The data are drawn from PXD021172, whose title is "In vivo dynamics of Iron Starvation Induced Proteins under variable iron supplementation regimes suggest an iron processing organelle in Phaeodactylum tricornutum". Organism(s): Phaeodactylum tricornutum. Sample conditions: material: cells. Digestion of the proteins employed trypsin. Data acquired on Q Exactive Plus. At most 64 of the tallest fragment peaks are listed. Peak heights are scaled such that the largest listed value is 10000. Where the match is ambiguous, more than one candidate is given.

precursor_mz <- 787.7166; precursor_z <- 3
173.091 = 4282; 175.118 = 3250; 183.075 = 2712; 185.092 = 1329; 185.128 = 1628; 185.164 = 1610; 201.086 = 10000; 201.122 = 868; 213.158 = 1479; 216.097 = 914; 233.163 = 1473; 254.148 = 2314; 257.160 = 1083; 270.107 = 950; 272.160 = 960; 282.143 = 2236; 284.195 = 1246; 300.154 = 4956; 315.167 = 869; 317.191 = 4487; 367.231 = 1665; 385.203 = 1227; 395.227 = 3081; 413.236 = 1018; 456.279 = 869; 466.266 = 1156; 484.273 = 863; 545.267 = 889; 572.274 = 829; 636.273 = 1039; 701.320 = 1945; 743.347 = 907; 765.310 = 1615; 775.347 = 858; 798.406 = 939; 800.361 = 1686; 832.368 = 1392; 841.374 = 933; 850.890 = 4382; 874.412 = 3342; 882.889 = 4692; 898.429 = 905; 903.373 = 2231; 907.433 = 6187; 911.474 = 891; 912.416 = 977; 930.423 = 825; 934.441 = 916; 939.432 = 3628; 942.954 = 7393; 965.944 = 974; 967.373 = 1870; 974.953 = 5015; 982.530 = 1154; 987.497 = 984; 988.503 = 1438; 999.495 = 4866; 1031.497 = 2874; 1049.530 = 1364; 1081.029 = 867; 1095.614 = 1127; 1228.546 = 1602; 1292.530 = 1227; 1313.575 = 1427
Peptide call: EAVLALTNTRPLDSDEGM[+15.9949]DAAR (confidence 0.99)
Monoisotopic mass: 2360.1278 Da
Explained intensity: 76%
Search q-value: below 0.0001
Observed mass: 2360.128 Da
Fragment annotation: 201.086 is b2 | 942.954 is y18-CH4SO++ | 907.433 is y17-CH4SO++ | 974.953 is y18++ | 300.154 is b3 | 999.495 is y19-CH4SO++ | 882.889 is y16++ | 317.191 is y3 | 850.890 is y16-CH4SO++ | 173.091 is a2 | 939.432 is y17++ | 175.118 is y1 | 395.227 is b4-H2O | 1031.497 is y19++ | 183.075 is b2-H2O | 282.143 is b3-H2O | 903.373 is y9-CH4SO | 701.320 is y7-CH4SO | 967.373 is y9 | 185.128 is LA internal | 765.310 is y7 | 185.164 is VL-CO internal | 213.158 is VL internal | 832.368 is y15++ | 284.195 is AVL internal | 1292.530 is y12 | 466.266 is b5-H2O | 636.273 is y6 | 413.236 is b4 | 965.944 is y18-H2O++ | 272.160 is a3 | 216.097 is TN internal | 743.347 is y14-CH4SO++ | 456.279 is a5 | 1081.029 is y20++ | 484.273 is b5 | 775.347 is y14++ | 572.274 is y6-CH4SO | 930.423 is y17-H2O++